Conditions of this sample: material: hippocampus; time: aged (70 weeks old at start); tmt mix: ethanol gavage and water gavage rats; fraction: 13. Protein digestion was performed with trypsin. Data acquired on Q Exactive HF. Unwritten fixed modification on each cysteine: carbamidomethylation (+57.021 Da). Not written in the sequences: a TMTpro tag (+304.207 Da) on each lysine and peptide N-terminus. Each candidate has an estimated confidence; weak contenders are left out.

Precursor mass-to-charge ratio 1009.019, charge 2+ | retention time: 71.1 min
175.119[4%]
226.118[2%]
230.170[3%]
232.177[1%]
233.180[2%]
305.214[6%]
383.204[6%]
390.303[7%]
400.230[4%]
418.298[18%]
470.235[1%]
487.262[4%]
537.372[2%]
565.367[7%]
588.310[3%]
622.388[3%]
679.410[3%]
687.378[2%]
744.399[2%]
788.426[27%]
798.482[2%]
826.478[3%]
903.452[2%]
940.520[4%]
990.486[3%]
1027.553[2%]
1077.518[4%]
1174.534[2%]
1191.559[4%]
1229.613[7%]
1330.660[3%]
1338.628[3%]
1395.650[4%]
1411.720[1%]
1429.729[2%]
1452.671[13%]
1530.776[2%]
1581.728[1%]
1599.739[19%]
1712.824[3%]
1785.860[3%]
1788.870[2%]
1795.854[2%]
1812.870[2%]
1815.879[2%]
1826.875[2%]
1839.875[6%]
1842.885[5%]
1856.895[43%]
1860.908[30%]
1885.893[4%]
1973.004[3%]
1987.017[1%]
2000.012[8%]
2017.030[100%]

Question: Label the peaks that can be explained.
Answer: 175.119: y1 +R; 400.230: y3 +PQ; 487.262: y4 +S; 588.310: y5 +T; 687.378: y6 +V; 788.426: y7 +T; 903.452: y8 +D; 990.486: y9 +S; 1077.518: y10 +S; 1191.559: y11 +N; 1338.628: y12 +F; 1395.650: y13 +G; 1452.671: y14 +G; 1599.739: y15 +F; 418.298: b1 +L; 565.367: b2 +F; 622.388: b3 +G; 679.410: b4 +G; 826.478: b5 +F; 940.520: b6 +N; 1027.553: b7 +S; 1229.613: b9 +SD; 1330.660: b10 +T; 1429.729: b11 +V; 1530.776: b12 +T; 383.204: y3-NH3; 470.235: y4-NH3; 1174.534: y11-NH3; 1581.728: y15-H2O; 1411.720: b11-H2O; 390.303: a1; 537.372: a2; 798.482: a5; 2017.030: parent; 226.118: int PQ; 305.214: cleaved tag

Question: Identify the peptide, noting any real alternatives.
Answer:
1) LFGGFNSSDTVTSPQR [0.99]

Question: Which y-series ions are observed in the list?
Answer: y1, y3, y4, y5, y6, y7, y8, y9, y10, y11, y12, y13, y14 and y15.

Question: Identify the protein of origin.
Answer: Proto-oncogene tyrosine-protein kinase Src (Src, Q9WUD9), residues 63 to 78.

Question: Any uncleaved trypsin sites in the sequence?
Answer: No, none.